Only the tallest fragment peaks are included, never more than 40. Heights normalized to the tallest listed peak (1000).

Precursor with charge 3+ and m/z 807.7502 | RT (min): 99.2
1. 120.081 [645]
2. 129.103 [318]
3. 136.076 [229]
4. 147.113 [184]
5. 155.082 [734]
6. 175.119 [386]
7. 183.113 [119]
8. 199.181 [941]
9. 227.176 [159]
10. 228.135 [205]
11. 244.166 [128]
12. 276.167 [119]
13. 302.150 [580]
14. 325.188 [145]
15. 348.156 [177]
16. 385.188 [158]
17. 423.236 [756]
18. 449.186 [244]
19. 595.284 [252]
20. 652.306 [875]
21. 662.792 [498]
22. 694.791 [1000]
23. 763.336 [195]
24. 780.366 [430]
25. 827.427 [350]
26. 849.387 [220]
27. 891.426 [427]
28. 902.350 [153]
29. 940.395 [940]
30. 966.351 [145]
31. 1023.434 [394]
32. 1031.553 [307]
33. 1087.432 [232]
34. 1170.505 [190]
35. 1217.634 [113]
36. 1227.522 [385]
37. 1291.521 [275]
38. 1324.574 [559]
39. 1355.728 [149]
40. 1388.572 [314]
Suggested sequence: INSAAFEAVVVTNTIPQEDKM(+15.99)K
Estimated confidence: tentative, 60%
Fragment assignments:
* 120.081 = imm. F
* 129.103 = y1-H2O
* 147.113 = y1
* 228.135 = b2
* 652.306 = y11-NH3^2+
* 827.427 = y7-CH4SO
* 891.426 = y7
Likely interfering peptide: IIPGFM(+15.99)C(+57.02)QGGDFTR (2+, m/z 807.88): y1 175.119, b2 227.176, y2 276.167, y3 423.236, y5 595.284, y7 780.366, y8 940.395, y9 1087.432, y11 1291.521, y12 1388.572

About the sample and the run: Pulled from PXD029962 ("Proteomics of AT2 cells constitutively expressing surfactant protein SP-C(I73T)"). The specimen is from Mus musculus. Sample conditions: strain: C57BL/6J; material: isolated lung alveolar type 2 cells; genotype: Sftpc I73T knock-in with Emc3 deletion in AT2 cells (I73T/CreERT;Emc3 flox/flox). The digestion used trypsin. Recorded with HCD fragmentation (instrument: Q Exactive HF).